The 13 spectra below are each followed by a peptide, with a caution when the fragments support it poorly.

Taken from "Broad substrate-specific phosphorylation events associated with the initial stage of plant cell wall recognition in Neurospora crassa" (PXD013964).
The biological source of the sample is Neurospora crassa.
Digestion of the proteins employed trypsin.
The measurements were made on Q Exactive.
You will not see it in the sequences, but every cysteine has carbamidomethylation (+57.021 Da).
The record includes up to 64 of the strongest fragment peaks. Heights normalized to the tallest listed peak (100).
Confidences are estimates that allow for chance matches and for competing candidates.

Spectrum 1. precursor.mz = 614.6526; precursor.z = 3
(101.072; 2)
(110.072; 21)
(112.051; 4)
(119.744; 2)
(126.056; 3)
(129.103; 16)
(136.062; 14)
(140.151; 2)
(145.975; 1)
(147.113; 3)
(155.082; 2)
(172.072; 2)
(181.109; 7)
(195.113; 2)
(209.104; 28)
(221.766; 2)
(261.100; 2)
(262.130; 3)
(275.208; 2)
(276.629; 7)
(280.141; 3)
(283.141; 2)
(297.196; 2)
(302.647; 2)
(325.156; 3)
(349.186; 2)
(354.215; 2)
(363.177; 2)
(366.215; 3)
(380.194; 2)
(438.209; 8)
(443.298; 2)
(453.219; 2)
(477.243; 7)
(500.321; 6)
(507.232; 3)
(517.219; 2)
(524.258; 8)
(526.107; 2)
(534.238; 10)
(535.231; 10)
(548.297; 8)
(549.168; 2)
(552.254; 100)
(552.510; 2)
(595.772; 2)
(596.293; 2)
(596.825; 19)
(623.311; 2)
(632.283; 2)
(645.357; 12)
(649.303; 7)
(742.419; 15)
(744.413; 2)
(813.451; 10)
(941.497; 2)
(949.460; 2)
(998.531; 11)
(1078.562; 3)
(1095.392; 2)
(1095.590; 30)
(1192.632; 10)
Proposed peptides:
1. HAATGNPPPGQAGGQGPAKK isolated at M+1 - 0.99
Ion assignments:
101.072 → immonium Q
110.072 → immonium H
129.103 → y1-H2O
147.113 → y1
155.082 → internal PG
172.072 → internal GN
181.109 → a2
195.113 → internal PP
209.104 → b2
262.130 → b3-H2O
275.208 → y2
276.629 → b6++
280.141 → b3
283.141 → internal PGQ
325.156 → b7++
349.186 → internal PPPG
354.215 → internal GPAK
363.177 → b4-H2O
380.194 → internal PPGQ
438.209 → b5
443.298 → y4
477.243 → internal PPPGQ
500.321 → y5
524.258 → a6
534.238 → b6-H2O
535.231 → b6-NH3
548.297 → y12++
552.254 → b6
596.825 → y13++
632.283 → b7-NH3
645.357 → y14++
649.303 → b7
742.419 → y8
813.451 → y9
998.531 → y11
1078.562 → y12-NH3
1095.590 → y12
1192.632 → y13

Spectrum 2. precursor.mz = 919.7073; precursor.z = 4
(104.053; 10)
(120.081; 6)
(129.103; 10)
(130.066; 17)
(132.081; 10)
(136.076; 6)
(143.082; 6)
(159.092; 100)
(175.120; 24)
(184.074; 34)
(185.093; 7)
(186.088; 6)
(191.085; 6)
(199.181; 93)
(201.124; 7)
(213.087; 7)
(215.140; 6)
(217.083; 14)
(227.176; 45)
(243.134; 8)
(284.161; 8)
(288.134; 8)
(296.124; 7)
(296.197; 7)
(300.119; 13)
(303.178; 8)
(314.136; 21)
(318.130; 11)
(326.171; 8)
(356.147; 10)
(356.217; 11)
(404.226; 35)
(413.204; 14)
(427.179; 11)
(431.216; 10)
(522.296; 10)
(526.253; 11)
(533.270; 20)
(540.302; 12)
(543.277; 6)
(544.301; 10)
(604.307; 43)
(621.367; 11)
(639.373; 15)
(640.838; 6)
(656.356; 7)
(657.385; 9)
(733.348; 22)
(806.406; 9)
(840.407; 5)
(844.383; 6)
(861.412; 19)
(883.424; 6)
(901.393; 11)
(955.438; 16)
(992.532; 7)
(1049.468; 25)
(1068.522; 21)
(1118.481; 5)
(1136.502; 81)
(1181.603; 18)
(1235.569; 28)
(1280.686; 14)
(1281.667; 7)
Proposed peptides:
1. LIETTVPEEAVKDADILVTDTWVSMGQEAETQR isolated at M+1 - 0.90
Ion assignments:
104.053 → immonium M
159.092 → immonium W
175.120 → y1
186.088 → internal GQ
199.181 → a2
201.124 → internal TV
215.140 → internal IE-CO
217.083 → internal TD
227.176 → b2
243.134 → internal IE
288.134 → internal TW
300.119 → internal TDT-H2O
303.178 → y2
318.130 → internal TDT
326.171 → internal VPE
356.147 → internal PEE
356.217 → b3
404.226 → y3
431.216 → internal ETTV
526.253 → internal PEEAV
533.270 → y4
540.302 → b5-H2O
604.307 → y5
639.373 → b6-H2O
657.385 → b6
733.348 → y6
806.406 → b15++
844.383 → y7-NH3
861.412 → y7
901.393 → y8-NH3
1049.468 → y9
1118.481 → y10-H2O
1136.502 → y10
1235.569 → y11

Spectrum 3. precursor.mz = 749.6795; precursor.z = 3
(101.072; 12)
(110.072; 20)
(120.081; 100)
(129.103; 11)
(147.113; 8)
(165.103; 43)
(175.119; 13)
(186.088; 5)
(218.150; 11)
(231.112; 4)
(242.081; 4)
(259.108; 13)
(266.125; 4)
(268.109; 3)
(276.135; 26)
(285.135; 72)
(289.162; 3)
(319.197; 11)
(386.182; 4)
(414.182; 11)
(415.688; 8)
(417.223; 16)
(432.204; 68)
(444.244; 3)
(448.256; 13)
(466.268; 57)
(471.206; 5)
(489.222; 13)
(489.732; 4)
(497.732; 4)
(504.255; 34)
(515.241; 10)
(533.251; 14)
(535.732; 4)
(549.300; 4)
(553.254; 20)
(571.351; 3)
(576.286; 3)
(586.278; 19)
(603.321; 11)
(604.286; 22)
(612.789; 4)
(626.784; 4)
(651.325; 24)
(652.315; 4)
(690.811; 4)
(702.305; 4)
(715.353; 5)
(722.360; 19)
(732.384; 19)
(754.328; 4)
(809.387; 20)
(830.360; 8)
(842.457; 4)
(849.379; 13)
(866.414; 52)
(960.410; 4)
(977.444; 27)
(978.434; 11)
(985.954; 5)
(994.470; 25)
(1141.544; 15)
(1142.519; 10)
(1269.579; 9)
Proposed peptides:
1. FQGQNHHQQFQGSAFSGAGGR isolated at M+1 - 0.99
Ion assignments:
101.072 → immonium Q
110.072 → immonium H
120.081 → immonium F
175.119 → y1
186.088 → internal QG
259.108 → b2-NH3
266.125 → internal HQ
276.135 → b2
289.162 → y3
417.223 → y5
489.222 → b8++
497.732 → y11++
504.255 → y6
553.254 → b9++
626.784 → b10++
651.325 → y7
690.811 → b11++
722.360 → y8
754.328 → b13-NH3++
809.387 → y9
849.379 → b7
866.414 → y10
960.410 → b8-NH3
977.444 → b8
985.954 → y19++
994.470 → y11
1141.544 → y12

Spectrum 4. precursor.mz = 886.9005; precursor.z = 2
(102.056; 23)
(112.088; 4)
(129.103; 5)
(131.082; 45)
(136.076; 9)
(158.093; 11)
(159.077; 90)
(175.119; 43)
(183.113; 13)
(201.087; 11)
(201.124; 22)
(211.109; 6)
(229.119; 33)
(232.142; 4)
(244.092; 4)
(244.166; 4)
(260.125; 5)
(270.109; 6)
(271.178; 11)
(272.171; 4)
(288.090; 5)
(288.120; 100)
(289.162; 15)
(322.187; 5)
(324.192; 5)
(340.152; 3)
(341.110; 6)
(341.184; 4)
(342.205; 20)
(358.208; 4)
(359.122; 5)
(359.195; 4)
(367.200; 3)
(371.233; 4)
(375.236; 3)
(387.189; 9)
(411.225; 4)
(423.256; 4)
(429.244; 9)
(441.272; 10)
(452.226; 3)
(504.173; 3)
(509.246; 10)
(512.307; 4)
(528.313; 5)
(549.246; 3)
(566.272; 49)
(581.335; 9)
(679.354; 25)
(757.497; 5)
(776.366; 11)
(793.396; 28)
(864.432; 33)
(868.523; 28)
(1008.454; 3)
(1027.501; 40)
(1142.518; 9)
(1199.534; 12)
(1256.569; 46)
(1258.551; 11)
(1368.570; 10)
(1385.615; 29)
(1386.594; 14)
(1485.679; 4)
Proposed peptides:
1. SAEVEGGDYANLGGYGGR isolated at M+1 - 0.99
Ion assignments:
102.056 → immonium E
112.088 → immonium R-NH3
131.082 → a2
136.076 → immonium Y
158.093 → y1-NH3
159.077 → b2
175.119 → y1
201.087 → internal AE
201.124 → internal EV-CO
211.109 → internal EV-H2O
229.119 → internal EV
232.142 → y2
244.092 → internal EGG
260.125 → a3
270.109 → b3-H2O
288.120 → b3
289.162 → y3
359.122 → internal EGGD
359.195 → a4
387.189 → b4
452.226 → y4
509.246 → y5
549.246 → y6-NH3
566.272 → y6
679.354 → y7
776.366 → y8-NH3
793.396 → y8
864.432 → y9
1027.501 → y10
1142.518 → y11
1199.534 → y12
1256.569 → y13
1368.570 → y14-NH3
1385.615 → y14

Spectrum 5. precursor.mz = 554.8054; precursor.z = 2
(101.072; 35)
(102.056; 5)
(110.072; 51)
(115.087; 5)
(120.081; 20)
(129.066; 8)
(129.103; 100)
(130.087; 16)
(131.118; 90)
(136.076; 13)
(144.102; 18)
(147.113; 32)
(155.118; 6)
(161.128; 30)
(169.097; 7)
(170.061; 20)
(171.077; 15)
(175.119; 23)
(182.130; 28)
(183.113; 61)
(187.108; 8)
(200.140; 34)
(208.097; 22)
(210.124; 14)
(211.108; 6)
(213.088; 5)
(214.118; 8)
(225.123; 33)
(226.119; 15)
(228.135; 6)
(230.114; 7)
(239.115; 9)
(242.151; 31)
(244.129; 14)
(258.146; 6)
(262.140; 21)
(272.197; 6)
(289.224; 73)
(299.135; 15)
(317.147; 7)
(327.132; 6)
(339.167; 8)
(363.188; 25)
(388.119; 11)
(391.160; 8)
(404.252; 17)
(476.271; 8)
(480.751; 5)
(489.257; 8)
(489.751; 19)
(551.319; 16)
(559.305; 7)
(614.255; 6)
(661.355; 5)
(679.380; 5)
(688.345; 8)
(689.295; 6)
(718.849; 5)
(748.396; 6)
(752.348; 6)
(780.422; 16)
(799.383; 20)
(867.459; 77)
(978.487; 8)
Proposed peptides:
1. LQSTQFDK(+14.02)K - 0.90
Ion assignments:
101.072 → immonium Q
120.081 → immonium F
129.103 → y1-H2O
130.087 → y1-NH3
147.113 → y1
225.123 → b2-NH3
242.151 → b2
272.197 → y2-NH3
289.224 → y2
299.135 → internal QST-H2O
317.147 → internal QST
391.160 → internal QFD
404.252 → y3
489.257 → y8-H2O++
489.751 → y8-NH3++
551.319 → y4
679.380 → y5
780.422 → y6
867.459 → y7
978.487 → y8-NH3

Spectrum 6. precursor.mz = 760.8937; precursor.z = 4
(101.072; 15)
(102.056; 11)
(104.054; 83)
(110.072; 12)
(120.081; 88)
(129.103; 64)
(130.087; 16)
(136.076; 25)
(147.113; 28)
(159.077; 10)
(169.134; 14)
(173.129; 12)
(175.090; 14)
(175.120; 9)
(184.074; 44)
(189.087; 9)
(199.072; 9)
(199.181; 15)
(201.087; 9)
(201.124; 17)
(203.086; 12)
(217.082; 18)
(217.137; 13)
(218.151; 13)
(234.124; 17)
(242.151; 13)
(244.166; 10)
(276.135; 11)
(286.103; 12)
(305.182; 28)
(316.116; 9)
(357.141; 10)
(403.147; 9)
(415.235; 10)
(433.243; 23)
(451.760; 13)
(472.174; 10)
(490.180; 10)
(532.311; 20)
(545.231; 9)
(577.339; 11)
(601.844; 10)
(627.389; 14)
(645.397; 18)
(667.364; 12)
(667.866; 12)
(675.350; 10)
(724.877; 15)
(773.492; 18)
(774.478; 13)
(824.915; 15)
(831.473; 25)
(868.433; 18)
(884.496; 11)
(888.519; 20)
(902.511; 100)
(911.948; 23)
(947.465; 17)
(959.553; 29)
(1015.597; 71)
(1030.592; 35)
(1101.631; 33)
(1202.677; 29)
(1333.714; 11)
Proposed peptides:
1. KVLQSAFGALMASSEADMTAAADKLVQSAK isolated at M+1 - 0.99
Ion assignments:
101.072 → immonium Q
102.056 → immonium E
104.054 → immonium M
120.081 → immonium F
129.103 → y1-H2O
130.087 → y1-NH3
147.113 → y1
159.077 → internal SA
175.090 → internal MA-CO
189.087 → internal SE-CO
199.072 → internal SE-H2O
201.087 → internal EA
201.124 → y2-NH3
203.086 → internal MA
217.082 → internal SE
218.151 → y2
242.151 → internal LQ
276.135 → internal AFG
305.182 → y3
316.116 → internal EAD
403.147 → internal SEAD
415.235 → y4-H2O
433.243 → y4
451.760 → b9++
532.311 → y5
601.844 → y12++
627.389 → b6
645.397 → y6
667.364 → y13++
667.866 → y13++ M+1
724.877 → y14++
773.492 → y7
824.915 → y16++
831.473 → b8
868.433 → y17++
884.496 → b9-H2O
888.519 → y8
902.511 → b9
911.948 → y18++
947.465 → y19++
959.553 → y9
1015.597 → b10
1030.592 → y10
1101.631 → y11
1202.677 → y12
1333.714 → y13

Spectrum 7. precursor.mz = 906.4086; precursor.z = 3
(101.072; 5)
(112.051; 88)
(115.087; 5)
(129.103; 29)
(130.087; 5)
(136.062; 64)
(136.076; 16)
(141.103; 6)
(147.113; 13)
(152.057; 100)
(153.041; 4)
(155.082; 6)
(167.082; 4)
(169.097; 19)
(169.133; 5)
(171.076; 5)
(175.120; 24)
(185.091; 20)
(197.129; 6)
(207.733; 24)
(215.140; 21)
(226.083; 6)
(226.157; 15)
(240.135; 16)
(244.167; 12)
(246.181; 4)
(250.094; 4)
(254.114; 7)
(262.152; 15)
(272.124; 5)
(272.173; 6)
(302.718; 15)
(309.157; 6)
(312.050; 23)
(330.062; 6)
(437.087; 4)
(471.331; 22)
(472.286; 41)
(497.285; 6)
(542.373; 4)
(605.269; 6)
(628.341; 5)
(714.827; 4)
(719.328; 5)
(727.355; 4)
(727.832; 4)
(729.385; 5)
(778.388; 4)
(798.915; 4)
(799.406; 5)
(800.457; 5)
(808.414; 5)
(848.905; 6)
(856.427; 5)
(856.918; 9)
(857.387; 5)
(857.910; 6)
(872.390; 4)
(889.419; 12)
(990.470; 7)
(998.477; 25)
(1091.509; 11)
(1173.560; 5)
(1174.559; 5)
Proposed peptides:
1. YGPGTTAHNVPAASTTTTCTSS(+79.97)PISR isolated at M+2 - 0.60
2. YGPGTTAHNVPAASTTTTCTS(+79.97)SPISR isolated at M+2 - 0.25
The fragments leave the site open.
Ion assignments, taking the likeliest candidate:
136.076 → immonium Y
175.120 → y1
262.152 → y2
472.286 → y4
628.341 → y6-H3PO4
729.385 → y7-H3PO4
889.419 → y8-H3PO4
990.470 → y9-H3PO4
998.477 → b10
1091.509 → y10-H3PO4

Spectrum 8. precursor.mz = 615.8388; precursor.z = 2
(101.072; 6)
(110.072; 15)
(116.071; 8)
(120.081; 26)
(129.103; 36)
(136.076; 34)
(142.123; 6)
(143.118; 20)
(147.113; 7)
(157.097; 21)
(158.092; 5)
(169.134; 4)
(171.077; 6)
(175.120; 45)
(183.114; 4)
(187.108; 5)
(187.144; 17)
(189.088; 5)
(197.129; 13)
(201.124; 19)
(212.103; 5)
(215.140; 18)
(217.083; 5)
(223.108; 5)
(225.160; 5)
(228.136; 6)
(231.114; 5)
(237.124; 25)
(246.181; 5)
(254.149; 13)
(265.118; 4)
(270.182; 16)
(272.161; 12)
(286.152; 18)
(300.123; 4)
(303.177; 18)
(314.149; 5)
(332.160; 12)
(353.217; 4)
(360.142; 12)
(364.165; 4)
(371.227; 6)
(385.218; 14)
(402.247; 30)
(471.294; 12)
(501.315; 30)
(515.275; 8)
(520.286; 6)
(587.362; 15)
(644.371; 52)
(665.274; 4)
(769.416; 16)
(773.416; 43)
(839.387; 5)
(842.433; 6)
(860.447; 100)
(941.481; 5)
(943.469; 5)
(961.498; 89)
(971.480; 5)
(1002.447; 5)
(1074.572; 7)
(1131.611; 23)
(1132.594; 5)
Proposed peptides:
1. VGLTSEE(+14.02)VVQR - 0.85
Ion assignments:
101.072 → immonium Q
129.103 → a2
157.097 → b2
158.092 → y1-NH3
171.077 → internal TS-H2O
175.120 → y1
187.144 → internal LT-CO
189.088 → internal TS
197.129 → internal LT-H2O
215.140 → internal LT
217.083 → internal SE
228.136 → internal VQ
254.149 → internal GLT-H2O
270.182 → b3
272.161 → internal GLT
286.152 → y2-NH3
303.177 → y2
353.217 → b4-H2O
360.142 → internal SEE(+14.02)
371.227 → b4
385.218 → y3-NH3
402.247 → y3
501.315 → y4
644.371 → y5
773.416 → y6
842.433 → y7-H2O
860.447 → y7
961.498 → y8
1074.572 → y9
1131.611 → y10

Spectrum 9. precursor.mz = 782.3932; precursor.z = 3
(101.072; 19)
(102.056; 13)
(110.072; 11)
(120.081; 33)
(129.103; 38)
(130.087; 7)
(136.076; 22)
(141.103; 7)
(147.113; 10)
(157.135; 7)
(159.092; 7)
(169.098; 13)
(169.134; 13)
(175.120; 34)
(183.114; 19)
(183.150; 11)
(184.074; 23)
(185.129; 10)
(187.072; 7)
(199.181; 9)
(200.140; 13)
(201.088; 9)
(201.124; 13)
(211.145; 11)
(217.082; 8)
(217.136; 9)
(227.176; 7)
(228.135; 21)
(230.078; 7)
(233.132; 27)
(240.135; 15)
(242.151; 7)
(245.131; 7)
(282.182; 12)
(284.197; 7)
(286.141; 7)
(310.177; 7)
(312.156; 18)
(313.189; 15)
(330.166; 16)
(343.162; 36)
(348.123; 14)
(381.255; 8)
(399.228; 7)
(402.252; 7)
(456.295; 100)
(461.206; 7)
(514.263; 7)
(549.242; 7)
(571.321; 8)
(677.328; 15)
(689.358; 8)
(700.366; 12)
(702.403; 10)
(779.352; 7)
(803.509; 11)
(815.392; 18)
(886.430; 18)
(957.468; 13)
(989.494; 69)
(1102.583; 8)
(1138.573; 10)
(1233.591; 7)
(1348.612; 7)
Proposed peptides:
1. LNDLGLIEKDFEAADEDPALR isolated at M+1 - 0.99
Ion assignments:
102.056 → immonium E
120.081 → immonium F
175.120 → y1
200.140 → a2
228.135 → b2
282.182 → internal PAL
284.197 → internal LGL
286.141 → internal DLG
343.162 → b3
399.228 → internal DLGL
456.295 → y4
571.321 → y5
700.366 → y6
815.392 → y7
886.430 → y8
957.468 → y9
1233.591 → y11
1348.612 → y12

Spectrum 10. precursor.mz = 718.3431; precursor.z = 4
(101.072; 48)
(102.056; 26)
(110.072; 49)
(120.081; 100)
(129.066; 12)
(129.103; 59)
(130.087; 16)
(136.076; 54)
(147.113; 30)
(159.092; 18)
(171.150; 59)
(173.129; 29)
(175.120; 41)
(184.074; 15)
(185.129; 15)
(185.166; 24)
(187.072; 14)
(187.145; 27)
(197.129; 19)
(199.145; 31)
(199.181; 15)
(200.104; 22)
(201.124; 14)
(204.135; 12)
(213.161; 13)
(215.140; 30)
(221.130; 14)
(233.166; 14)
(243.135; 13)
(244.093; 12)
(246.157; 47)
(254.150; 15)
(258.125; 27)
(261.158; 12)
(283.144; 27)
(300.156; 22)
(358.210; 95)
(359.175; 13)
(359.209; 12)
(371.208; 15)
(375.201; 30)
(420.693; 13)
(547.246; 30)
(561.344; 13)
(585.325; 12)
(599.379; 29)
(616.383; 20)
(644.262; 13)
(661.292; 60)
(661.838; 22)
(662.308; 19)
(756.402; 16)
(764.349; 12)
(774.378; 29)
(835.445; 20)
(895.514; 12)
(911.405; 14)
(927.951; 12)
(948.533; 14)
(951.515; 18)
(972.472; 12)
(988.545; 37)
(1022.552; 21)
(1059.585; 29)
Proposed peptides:
1. VVELDQN(+0.98)KWEEHFAQLEINGDEAR - 0.55
2. VVELDQNKWEEHFAQ(+0.98)LEINGDEAR - 0.20
3. VVELDQ(+0.98)NKWEEHFAQLEINGDEAR - 0.10
Ion assignments, taking the likeliest candidate:
101.072 → immonium Q
102.056 → immonium E
110.072 → immonium H
120.081 → immonium F
159.092 → immonium W
171.150 → a2
175.120 → y1
199.145 → b2
246.157 → y2
375.201 → y3
547.246 → y5
644.262 → y6-NH3
661.292 → y6
774.378 → y7

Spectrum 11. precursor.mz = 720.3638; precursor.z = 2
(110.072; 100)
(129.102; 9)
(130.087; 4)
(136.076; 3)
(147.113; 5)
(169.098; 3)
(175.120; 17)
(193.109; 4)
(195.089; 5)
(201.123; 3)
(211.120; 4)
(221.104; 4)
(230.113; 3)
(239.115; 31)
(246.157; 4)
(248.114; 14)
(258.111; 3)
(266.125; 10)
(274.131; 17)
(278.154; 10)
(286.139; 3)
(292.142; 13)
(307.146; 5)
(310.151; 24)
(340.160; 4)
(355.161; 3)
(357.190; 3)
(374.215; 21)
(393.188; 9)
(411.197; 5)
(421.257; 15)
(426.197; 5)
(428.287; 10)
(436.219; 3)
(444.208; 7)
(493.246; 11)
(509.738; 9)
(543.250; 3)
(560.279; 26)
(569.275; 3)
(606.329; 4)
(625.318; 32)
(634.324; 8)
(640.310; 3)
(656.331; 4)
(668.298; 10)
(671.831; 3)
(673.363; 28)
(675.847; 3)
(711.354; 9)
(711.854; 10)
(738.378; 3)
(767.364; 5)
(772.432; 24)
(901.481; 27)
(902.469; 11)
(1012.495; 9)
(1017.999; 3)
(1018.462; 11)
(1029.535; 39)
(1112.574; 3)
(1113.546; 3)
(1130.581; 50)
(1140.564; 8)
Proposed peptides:
1. ATHTQEVLGEQGR(+14.02) - 0.55
2. ATHTQEVLGE(+14.02)QGR - 0.05
The fragments leave the site open.
Ion assignments, taking the likeliest candidate:
110.072 → immonium H
211.120 → internal TH-CO
221.104 → internal TH-H2O
230.113 → internal TQ
239.115 → internal TH
246.157 → y2
258.111 → internal QE
292.142 → b3-H2O
310.151 → b3
340.160 → internal THT
357.190 → y3-NH3
374.215 → y3
393.188 → b4-H2O
411.197 → b4
543.250 → y5-NH3
560.279 → y5
625.318 → y11-H2O++
634.324 → y11++
640.310 → a6
656.331 → y6-NH3
668.298 → b6
673.363 → y6
675.847 → y12-H2O++
711.354 → precursor-H2O++
711.854 → precursor-NH3++
767.364 → b7
772.432 → y7
901.481 → y8
1029.535 → y9
1112.574 → y10-H2O
1113.546 → y10-NH3
1130.581 → y10

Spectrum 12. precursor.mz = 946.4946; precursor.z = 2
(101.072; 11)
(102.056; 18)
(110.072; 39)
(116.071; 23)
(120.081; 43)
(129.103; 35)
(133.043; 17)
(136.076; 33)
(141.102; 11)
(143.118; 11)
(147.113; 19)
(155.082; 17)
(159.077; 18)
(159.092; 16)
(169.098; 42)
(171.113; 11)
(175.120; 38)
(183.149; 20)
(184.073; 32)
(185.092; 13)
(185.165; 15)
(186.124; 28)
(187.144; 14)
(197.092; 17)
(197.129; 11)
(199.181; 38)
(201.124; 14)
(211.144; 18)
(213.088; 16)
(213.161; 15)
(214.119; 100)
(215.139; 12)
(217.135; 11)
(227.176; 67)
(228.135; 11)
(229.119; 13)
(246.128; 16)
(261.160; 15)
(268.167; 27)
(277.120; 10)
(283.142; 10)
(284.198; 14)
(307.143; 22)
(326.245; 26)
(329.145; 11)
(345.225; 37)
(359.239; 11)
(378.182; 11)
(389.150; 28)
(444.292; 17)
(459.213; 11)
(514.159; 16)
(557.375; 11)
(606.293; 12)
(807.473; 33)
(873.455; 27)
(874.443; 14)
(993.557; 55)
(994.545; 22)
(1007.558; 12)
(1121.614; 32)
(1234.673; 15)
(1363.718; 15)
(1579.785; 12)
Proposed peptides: none found

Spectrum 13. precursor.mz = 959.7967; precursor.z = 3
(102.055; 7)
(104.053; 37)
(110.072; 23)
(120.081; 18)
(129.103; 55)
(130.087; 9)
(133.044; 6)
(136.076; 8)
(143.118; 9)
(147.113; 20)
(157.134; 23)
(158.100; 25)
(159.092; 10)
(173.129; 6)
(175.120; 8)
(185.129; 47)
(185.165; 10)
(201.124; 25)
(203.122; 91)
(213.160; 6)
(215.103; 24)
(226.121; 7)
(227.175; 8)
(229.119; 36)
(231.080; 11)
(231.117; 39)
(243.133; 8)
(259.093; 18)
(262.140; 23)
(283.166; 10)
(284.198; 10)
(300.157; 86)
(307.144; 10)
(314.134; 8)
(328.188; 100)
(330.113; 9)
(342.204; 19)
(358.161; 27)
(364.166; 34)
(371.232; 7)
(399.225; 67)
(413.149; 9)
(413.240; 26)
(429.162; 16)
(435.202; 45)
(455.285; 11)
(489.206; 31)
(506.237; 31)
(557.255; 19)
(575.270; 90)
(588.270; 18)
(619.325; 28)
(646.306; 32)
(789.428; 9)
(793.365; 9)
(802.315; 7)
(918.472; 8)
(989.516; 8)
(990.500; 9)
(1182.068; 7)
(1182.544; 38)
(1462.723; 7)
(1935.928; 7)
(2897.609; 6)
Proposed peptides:
1. MVEEVVLSTTHGPGMSLNAEFAPTDDK isolated at M+2 - 0.85
Ion assignments:
102.055 → immonium E
104.053 → immonium M
110.072 → immonium H
120.081 → immonium F
129.103 → y1-H2O
130.087 → y1-NH3
147.113 → y1
203.122 → a2
231.117 → b2
262.140 → y2
314.134 → internal PTD
328.188 → internal EVV
358.161 → internal VEE
429.162 → internal PTDD
489.206 → b4
557.255 → y5-H2O
575.270 → y5
588.270 → b5
646.306 → y6
1935.928 → b19-H2O